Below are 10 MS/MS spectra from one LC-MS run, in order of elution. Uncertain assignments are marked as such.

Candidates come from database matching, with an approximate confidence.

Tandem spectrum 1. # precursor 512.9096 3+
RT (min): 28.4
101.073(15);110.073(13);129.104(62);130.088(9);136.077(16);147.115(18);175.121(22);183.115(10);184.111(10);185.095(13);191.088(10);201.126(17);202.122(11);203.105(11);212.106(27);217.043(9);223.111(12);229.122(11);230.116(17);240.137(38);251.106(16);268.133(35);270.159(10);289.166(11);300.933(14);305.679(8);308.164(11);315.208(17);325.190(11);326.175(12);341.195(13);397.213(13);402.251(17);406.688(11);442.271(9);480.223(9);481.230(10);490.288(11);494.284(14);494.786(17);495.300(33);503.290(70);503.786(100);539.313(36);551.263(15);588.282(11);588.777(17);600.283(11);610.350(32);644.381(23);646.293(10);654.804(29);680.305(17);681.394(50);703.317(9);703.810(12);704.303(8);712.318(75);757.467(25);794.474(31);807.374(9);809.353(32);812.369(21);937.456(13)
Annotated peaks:
m/z 712.318: y11^2
m/z 809.353: y6
m/z 654.804: y10^2
m/z 175.121: y1
m/z 588.777: y9-17^2
m/z 680.305: y5
m/z 201.126: a2
m/z 551.263: y4
m/z 101.073: imm. Q
m/z 937.456: y7
m/z 703.810: y11-17^2
m/z 588.282: y9-18^2
m/z 229.122: b2
m/z 646.293: y10-17^2
m/z 480.223: y3
m/z 703.317: y11-18^2
Hits:
* IDDQQKEEAW[Dioxidation]SR	strong

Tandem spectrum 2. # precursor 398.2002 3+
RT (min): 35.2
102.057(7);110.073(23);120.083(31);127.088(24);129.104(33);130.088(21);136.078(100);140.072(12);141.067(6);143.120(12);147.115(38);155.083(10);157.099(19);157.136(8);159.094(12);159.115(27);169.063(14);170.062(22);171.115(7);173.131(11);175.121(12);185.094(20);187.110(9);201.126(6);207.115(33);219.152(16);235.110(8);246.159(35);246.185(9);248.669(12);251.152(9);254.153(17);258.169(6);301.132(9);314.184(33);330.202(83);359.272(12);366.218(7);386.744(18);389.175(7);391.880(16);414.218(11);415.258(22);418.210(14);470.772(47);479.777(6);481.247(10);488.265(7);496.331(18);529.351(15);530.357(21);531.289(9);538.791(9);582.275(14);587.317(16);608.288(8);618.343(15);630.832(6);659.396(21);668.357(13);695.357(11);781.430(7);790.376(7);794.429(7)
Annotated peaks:
m/z 618.343: y4
m/z 175.121: y1
m/z 159.094: imm. W
m/z 481.247: y7^2
m/z 102.057: a1
m/z 366.218: y5^2
Hits:
* ETDDIWEKR as its M+1 isotope	weak

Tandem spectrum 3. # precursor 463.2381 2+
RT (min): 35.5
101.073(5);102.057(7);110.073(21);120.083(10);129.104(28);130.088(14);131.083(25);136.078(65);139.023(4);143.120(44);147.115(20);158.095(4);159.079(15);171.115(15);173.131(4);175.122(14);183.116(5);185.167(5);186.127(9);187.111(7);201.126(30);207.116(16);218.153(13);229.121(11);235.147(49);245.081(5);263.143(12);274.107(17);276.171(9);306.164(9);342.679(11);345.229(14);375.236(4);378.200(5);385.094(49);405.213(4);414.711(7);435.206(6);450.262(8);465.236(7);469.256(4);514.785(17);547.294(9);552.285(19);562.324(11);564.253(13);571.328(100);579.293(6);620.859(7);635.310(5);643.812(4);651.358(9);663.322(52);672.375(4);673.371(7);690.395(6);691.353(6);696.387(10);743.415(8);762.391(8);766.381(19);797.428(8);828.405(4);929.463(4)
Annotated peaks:
m/z 131.083: a2
m/z 552.285: y4
m/z 766.381: y6
m/z 274.107: b3
m/z 159.079: b2
m/z 175.122: y1
m/z 120.083: imm. F
m/z 276.171: y2
m/z 651.358: y5
m/z 102.057: imm. E
m/z 405.213: y3
m/z 158.095: y1-17
Hits:
* SADVFETR as its M+1 isotope	strong

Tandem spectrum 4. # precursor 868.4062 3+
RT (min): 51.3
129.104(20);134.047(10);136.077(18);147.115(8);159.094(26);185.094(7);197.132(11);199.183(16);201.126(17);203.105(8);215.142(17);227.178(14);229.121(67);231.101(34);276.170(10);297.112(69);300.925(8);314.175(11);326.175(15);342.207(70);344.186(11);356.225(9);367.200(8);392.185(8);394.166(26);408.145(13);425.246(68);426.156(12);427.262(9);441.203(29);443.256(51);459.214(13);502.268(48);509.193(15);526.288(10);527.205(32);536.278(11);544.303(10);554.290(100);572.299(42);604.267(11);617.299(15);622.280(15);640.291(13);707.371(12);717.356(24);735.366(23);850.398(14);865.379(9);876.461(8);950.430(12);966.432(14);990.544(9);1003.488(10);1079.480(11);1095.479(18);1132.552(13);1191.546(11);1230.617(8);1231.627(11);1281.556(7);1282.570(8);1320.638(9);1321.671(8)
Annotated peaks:
m/z 502.268: y4
m/z 159.094: imm. W
m/z 1095.479: y9
m/z 136.077: imm. Y
m/z 617.299: y5
m/z 966.432: y8
m/z 1079.480: b10
m/z 276.170: y2
m/z 865.379: y7
m/z 1320.638: b12
m/z 1282.570: y10 13C
m/z 1281.556: y10
Hits:
* YKGLGEMNADQLWETTM[Oxidation]DPETR as its M+2 isotope	strong

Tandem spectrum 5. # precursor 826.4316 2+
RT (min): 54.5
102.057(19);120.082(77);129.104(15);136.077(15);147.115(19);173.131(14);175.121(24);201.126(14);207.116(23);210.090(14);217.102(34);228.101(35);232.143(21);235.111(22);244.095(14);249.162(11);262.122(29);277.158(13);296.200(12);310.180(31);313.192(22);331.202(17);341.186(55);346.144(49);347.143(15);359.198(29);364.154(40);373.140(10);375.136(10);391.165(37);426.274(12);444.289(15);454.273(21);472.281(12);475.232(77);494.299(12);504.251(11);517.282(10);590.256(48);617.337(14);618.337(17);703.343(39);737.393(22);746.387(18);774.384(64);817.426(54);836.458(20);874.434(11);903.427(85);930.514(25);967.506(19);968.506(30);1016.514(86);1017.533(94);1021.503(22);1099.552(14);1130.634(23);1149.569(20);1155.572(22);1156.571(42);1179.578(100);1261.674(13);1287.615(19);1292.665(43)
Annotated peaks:
m/z 1179.578: y10
m/z 1016.514: y9
m/z 903.427: y8
m/z 475.232: y4
m/z 774.384: y7
m/z 341.186: b4-18
m/z 590.256: y5
m/z 1292.665: y11
m/z 703.343: y6
m/z 228.101: b3-18
m/z 359.198: b4
m/z 175.121: y1
m/z 454.273: b5-18
m/z 102.057: imm. E
m/z 331.202: a4
m/z 618.337: b6-18 13C
m/z 444.289: a5
m/z 136.077: imm. Y
m/z 617.337: b6-18
m/z 472.281: b5
Hits:
* GTSILYLEAIDGNER as its M+1 isotope	very strong

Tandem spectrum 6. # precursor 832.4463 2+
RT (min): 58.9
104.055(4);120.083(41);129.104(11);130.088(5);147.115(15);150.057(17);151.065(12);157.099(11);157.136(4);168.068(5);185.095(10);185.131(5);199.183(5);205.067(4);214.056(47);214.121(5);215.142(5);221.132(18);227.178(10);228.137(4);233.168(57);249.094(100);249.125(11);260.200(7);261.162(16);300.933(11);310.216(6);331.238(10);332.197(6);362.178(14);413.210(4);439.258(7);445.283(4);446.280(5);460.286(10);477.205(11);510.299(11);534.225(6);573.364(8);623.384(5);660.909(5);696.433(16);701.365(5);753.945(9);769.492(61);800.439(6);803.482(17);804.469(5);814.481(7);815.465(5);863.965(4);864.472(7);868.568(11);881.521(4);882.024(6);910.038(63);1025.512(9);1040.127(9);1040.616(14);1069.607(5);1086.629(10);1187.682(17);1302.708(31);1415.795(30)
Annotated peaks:
m/z 249.094: b2
m/z 769.492: y7
m/z 1302.708: y11
m/z 1415.795: y12
m/z 1187.682: y10
m/z 147.115: y1
m/z 362.178: b3
m/z 510.299: int. PVIEA
m/z 129.104: y1-18
m/z 868.568: y8
m/z 477.205: b4
m/z 331.238: y3
m/z 460.286: y4
m/z 1086.629: y9
m/z 185.095: b2-64
m/z 573.364: y5
m/z 439.258: int. PVIE
m/z 260.200: y2
m/z 800.439: precursor-64^2
m/z 310.216: int. PVI
m/z 534.225: int. DTW[Dioxidation]V
m/z 130.088: y1-17
m/z 623.384: int. PVIEAI
m/z 1069.607: y9-17
m/z 413.210: b4-64
m/z 104.055: imm. M
Hits:
* TM[Oxidation]IDTW[Dioxidation]VPVIEAIK	strong

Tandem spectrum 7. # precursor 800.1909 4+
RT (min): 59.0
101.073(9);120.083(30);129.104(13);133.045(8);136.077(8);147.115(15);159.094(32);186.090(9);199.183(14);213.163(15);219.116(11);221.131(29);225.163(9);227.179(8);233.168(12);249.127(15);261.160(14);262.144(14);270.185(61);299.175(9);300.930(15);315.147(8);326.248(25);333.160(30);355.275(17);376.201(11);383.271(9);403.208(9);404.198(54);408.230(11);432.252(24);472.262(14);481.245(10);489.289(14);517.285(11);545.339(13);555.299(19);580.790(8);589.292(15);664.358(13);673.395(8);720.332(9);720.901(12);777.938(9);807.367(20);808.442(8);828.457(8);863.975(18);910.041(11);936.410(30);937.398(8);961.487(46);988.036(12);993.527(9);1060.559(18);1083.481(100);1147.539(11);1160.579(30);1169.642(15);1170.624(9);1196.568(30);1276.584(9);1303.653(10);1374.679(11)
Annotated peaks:
m/z 270.185: b3
m/z 961.487: y8
m/z 120.083: imm. F
m/z 326.248: int. LVI
m/z 432.252: y4
m/z 1060.559: y9
m/z 355.275: a4
m/z 1169.642: y21^2
m/z 147.115: y1
m/z 262.144: y2
m/z 129.104: a2
m/z 545.339: y5
m/z 1374.679: y12
m/z 481.245: y8^2
m/z 1303.653: y11
m/z 101.073: imm. Q
m/z 1170.624: y10-18
m/z 299.175: int. QLG
m/z 383.271: b4
m/z 133.045: imm. C(cam)
m/z 673.395: y6
Hits:
* VGIIGGTFNPPHIGHLVIADQVC[Carbamidomethyl]QQLGLDK as its M+1 isotope	strong

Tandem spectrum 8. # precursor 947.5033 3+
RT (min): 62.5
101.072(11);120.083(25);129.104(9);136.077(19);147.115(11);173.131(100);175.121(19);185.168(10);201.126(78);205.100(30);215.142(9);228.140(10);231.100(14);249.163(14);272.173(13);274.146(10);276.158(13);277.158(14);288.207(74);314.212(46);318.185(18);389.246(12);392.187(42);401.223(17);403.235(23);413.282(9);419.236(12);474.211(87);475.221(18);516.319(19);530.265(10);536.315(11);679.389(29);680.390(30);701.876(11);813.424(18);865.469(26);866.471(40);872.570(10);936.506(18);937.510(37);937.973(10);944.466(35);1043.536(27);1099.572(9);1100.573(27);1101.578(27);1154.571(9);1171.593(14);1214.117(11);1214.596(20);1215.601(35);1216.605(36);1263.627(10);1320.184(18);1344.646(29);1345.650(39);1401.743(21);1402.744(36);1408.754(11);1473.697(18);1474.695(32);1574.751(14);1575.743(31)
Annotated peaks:
m/z 173.131: a2
m/z 201.126: b2
m/z 314.212: b3
m/z 944.466: y7
m/z 1043.536: y8
m/z 120.083: imm. F
m/z 136.077: imm. Y
m/z 813.424: y6
m/z 1171.593: y9
m/z 276.158: y2
m/z 389.246: y3
m/z 536.315: y4
m/z 101.072: imm. Q
m/z 147.115: y1
m/z 129.104: y1-18
m/z 413.282: b4
m/z 1154.571: y9-17
Hits:
* TVLVTSFHPELTDNLQVMNYFIEK as its M+2 isotope	moderate
* TVLVTSFHPELTDN[Deamidated]LQVMNYFIEK as its M+1 isotope	very weak
A deamidated peptide is hard to tell from a heavier isotope of the unmodified one.

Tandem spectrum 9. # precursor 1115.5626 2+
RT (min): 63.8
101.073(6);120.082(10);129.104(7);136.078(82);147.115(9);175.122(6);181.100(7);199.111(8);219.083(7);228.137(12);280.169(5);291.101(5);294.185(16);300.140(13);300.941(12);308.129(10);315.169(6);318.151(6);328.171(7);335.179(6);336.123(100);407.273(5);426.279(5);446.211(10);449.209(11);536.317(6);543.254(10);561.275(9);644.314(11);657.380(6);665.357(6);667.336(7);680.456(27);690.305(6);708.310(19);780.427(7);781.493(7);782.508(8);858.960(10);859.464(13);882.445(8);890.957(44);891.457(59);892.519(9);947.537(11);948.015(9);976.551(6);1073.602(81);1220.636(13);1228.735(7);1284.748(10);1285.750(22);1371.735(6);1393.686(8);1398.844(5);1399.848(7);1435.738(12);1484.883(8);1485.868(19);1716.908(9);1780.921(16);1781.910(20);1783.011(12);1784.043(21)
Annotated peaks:
m/z 336.123: b3
m/z 136.078: imm. Y
m/z 1073.602: y9
m/z 891.457: y15^2 13C
m/z 890.957: y15^2
m/z 1781.910: y15 13C
m/z 708.310: int. PTFSQM[Oxidation]
m/z 1780.921: y15
m/z 294.185: y2
m/z 859.464: y15-64^2 13C
m/z 1220.636: y10
m/z 1435.738: y12
m/z 449.209: b4
m/z 120.082: imm. F
m/z 858.960: y15-64^2
m/z 308.129: a3
m/z 1716.908: y15-64
m/z 561.275: int. PTFSQ
m/z 147.115: y1
m/z 199.111: int. PT
m/z 882.445: y15-17^2
m/z 181.100: int. PT-18
m/z 129.104: y1-18
m/z 667.336: int. PPTLEE
m/z 536.317: y4
m/z 1371.735: y12-64
m/z 101.073: imm. Q
m/z 665.357: y5
m/z 976.551: y8
m/z 407.273: y3
Hits:
* DGYIPTFSQM[Oxidation]PPTLEEIFK as its M+1 isotope	very strong

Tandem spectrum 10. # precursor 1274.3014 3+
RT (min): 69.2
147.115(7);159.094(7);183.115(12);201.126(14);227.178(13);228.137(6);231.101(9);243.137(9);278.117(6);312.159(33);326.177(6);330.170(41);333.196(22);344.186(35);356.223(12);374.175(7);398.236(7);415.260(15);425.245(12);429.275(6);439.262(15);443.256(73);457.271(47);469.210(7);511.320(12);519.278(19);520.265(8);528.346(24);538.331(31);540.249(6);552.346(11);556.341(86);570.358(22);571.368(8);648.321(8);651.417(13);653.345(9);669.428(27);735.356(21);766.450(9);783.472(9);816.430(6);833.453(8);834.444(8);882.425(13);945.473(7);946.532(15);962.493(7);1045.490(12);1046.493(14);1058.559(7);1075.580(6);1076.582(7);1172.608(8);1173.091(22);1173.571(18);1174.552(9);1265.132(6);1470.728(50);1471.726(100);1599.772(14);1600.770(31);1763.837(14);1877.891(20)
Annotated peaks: none
Hits: unidentified

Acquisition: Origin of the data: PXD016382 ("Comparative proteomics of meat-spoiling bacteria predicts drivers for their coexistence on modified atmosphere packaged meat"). Sample details: material: bacterial cells; medium: meat simulation medium; time: exponential growth phase. Protease for the digest: trypsin. Instrument: Q Exactive HF-X; fragmentation: HCD.